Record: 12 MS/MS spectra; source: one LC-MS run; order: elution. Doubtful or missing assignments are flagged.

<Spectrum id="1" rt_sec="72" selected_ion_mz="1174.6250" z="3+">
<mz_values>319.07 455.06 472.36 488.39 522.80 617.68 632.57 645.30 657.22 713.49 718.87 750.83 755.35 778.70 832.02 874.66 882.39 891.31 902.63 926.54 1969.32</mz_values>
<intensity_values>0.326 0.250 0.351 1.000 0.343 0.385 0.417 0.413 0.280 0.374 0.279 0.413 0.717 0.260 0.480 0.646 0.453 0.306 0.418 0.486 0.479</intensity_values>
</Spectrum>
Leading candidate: no peptide assigned

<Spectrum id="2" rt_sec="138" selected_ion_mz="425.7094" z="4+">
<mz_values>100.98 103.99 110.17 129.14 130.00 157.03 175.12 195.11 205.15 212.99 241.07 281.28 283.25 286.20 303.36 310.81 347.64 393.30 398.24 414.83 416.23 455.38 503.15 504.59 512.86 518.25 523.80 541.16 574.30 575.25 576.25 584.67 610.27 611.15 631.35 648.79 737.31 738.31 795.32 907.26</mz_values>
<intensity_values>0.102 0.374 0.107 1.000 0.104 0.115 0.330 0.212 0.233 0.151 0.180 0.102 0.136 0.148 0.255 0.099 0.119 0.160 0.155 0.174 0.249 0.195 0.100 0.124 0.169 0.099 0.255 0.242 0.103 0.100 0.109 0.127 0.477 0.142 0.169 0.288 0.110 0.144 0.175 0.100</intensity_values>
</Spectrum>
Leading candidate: MGSKEEENGQGHLKR, probability 99%
Bond coverage: 11 of 14
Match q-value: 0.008
Order taken from the database: G2-K4
Fragment matches: imm. M (103.99) | imm. H (110.17) | y1-H2O (157.03) | y1 (175.12) | y2-NH3 (286.20) | y2 (303.36) | y7++ or y3-H2O (398.24) | y3 (416.23) | y8++ (455.38) | y14+++ (523.80) | b11++ (574.30) | y10++ (584.67) | y5 (610.27) | y5 isotope (611.15) | y11++ (648.79) | y6 (738.31) | y7 (795.32)

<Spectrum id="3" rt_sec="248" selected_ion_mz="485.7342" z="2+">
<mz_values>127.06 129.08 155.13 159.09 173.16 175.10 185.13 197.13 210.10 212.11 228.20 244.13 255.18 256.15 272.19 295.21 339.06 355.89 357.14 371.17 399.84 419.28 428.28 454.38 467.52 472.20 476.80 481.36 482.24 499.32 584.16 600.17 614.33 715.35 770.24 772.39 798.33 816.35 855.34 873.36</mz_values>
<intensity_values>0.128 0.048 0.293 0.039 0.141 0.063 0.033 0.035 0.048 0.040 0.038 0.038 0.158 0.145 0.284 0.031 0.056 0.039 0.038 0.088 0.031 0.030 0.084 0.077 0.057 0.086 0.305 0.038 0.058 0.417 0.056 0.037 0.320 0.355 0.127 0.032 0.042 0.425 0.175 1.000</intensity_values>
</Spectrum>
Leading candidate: DPGSAAEAPR, probability 40% or DGPSAAEAPR, probability 35%
These differ by one swap of neighbours.
Fragment matches (first sequence): y1 (175.10) | a2 (185.13) | y2-NH3 (255.18) | y2 (272.19) | b4-H2O (339.06) | b5 or y9++ (428.28) | y4-H2O (454.38) | y4 (472.20) | precursor-H2O++ (476.80) | b6-H2O (481.36) | b6 (499.32) | a7 (600.17) | y6 (614.33) | y9 (855.34)

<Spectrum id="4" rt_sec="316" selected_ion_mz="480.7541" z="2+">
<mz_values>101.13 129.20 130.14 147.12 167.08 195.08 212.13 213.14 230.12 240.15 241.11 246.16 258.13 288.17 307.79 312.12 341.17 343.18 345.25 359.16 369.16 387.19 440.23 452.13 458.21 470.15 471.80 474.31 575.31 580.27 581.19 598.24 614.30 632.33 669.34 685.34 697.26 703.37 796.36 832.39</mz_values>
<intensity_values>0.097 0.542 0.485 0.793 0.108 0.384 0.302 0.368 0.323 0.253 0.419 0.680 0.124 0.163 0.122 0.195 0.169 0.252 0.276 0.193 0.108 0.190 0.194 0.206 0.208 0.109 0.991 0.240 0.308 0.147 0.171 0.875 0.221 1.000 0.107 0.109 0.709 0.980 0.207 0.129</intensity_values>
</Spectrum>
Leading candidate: no reliable match

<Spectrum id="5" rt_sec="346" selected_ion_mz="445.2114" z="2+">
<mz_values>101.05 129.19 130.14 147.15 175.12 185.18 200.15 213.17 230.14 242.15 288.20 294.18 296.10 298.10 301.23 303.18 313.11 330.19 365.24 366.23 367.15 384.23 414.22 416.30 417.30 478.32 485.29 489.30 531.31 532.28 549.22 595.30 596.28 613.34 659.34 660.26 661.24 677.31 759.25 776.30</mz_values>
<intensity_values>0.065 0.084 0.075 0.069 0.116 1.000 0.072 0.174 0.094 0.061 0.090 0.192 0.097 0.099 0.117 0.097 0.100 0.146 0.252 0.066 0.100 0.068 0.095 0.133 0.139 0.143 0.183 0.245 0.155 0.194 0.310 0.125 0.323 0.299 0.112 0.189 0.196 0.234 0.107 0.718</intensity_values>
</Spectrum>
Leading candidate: unidentified

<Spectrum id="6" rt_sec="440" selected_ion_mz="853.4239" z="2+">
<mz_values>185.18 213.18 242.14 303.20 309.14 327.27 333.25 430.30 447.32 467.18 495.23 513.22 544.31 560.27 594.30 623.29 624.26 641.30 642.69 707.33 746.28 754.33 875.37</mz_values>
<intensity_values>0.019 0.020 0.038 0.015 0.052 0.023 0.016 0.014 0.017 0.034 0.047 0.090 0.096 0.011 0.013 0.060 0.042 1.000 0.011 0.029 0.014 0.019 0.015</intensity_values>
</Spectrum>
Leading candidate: SPGLYAIEEGEQEKR, probability 90%
Bond coverage: 3 of 14
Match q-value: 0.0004
Order taken from the database: S1-G3, L4-E11, Q12-E13, K14-R15
Fragment matches: b3 (242.14) | y2 (303.20) | a4 (327.27) | y4 (560.27)

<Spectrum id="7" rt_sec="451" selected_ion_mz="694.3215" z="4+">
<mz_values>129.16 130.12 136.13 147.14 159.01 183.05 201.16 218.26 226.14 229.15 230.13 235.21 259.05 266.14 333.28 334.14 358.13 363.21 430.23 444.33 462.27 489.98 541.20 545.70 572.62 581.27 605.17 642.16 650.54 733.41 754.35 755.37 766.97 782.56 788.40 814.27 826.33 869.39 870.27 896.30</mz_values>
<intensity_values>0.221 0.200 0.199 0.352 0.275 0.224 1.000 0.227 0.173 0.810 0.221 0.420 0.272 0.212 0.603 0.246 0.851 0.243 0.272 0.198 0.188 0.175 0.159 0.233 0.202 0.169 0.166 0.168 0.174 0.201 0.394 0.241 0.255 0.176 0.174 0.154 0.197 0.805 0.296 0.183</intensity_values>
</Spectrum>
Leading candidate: VEEMPHKPQKDEDLTQDYEEWK, probability 90%
Bond coverage: 9 of 21
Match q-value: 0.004
Order taken from the database: V1-E2, M4-K7, P8-D13, L14-Q16, Y18-E19
Fragment matches: y1-H2O (129.16) | imm. Y (136.13) | y1 (147.14) | imm. W (159.01) | a2 (201.16) | b2 (229.15) | y2 (333.28) | b3 (358.13) | y3-H2O (444.33) | y3 (462.27) | y15+++ (642.16) | y5 (754.35) | y5 isotope (755.37) | b13++ (782.56) | y6 (869.39) | y6 isotope (870.27)

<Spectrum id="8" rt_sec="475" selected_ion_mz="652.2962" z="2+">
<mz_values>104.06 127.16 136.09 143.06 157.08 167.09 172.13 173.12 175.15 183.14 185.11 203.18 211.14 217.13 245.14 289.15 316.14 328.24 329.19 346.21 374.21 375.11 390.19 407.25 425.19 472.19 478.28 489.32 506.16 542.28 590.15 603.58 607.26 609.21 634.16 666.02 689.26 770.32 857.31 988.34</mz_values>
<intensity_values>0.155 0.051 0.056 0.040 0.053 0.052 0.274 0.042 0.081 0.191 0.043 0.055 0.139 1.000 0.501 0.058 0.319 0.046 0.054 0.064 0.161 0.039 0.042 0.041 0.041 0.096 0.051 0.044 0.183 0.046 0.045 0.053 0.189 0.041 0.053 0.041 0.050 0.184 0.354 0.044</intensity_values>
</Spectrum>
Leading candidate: MLAMSYTC[Carbamidomethyl]QAK, probability 99%
Bond coverage: 7 of 10
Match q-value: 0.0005
Order taken from the database: M1-L2, Q9-K11
Fragment matches: imm. Y (136.09) | a2 (217.13) | b2 (245.14) | b3 (316.14) | y3-H2O (328.24) | y3-NH3 (329.19) | y3 (346.21) | y4 (506.16) | y5-NH3 (590.15) | y5 (607.26) | y6 (770.32) | y7 (857.31) | y8 (988.34)

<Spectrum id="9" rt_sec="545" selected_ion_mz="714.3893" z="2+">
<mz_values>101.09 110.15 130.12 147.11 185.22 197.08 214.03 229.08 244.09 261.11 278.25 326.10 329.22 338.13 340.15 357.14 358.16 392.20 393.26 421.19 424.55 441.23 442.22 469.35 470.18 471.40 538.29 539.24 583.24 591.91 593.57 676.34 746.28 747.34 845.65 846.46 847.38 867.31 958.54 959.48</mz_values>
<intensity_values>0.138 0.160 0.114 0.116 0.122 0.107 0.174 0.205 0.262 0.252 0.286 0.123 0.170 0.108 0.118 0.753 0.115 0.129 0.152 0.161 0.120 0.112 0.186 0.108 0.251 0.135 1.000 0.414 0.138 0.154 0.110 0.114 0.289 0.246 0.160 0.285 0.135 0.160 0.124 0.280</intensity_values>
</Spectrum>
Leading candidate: IDQILVAHPYMK, probability 99%
Bond coverage: 9 of 11
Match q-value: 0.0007
Order taken from the database: I1-D2, A7-H8
Fragment matches: imm. H (110.15) | y1-NH3 (130.12) | y1 (147.11) | b2 (229.08) | y2-NH3 (261.11) | y2 (278.25) | a3 (329.22) | b3-NH3 (340.15) | b3 (357.14) | b3 isotope (358.16) | y3 (441.23) | a4 (442.22) | b4 (470.18) | y4 (538.29) | y4 isotope (539.24) | b5 (583.24) | y6 (746.28) | y7 (845.65) | y8 (958.54)

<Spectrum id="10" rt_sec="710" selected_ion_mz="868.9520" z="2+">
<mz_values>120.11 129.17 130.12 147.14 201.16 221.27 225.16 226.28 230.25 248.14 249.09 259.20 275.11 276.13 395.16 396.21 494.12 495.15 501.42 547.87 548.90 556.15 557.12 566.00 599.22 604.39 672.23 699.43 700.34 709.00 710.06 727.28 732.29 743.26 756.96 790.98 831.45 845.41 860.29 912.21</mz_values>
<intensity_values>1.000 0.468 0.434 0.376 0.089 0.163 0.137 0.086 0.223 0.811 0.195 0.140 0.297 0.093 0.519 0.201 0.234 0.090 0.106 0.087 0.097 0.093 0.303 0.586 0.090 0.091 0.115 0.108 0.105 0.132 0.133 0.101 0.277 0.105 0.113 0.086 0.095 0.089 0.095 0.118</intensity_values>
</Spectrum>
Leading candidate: no confident match

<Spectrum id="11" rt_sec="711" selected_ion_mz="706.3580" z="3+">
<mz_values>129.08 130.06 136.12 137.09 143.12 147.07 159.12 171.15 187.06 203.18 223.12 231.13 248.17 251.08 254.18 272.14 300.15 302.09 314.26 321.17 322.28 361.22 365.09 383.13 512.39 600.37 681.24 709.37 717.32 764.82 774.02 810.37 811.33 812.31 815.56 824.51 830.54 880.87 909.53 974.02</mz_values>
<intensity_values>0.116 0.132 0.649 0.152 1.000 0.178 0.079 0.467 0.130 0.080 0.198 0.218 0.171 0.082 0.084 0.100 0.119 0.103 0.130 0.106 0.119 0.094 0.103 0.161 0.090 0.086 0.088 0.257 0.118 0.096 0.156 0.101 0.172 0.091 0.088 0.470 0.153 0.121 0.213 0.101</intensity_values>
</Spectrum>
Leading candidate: ERKDELEEEELQELLSK, probability 55%
Fragment matches: y1-H2O (129.08) | y1-NH3 (130.06) | y1 (147.07) | y6 (717.32) | b12++ (764.82) | y7 (830.54)

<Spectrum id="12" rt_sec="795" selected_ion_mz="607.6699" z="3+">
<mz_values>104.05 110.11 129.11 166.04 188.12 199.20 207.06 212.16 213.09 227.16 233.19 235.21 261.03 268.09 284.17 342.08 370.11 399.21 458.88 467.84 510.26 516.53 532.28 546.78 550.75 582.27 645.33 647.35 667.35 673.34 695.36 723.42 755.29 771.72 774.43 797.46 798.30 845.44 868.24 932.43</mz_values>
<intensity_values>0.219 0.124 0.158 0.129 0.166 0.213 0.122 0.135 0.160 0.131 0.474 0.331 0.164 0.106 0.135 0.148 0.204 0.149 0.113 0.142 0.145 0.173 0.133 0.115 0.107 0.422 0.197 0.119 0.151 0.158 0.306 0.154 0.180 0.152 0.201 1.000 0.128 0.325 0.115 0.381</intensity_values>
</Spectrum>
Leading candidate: MEDTSLLPHPIIVSIR, probability 90%
Bond coverage: 8 of 15
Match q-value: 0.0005
Order taken from the database: S5-L7, P10-V13, S14-R16
Fragment matches: imm. M (104.05) | imm. H (110.11) | y3++ (188.12) | a2 (233.19) | b2 (261.03) | y8++ (467.84) | y9++ (516.53) | y12++ (673.34) | y13++ (723.42) | y7 (797.46) | y7 isotope (798.30) | y15++ (845.44)

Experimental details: Spectral libraries for DIA and PRM assays of viral proteins were also generated. The digest was prepared with trypsin. Tandem mass spectra were obtained on Orbitrap Fusion Lumos. Expect fragment mass errors of up to 0.5 m/z.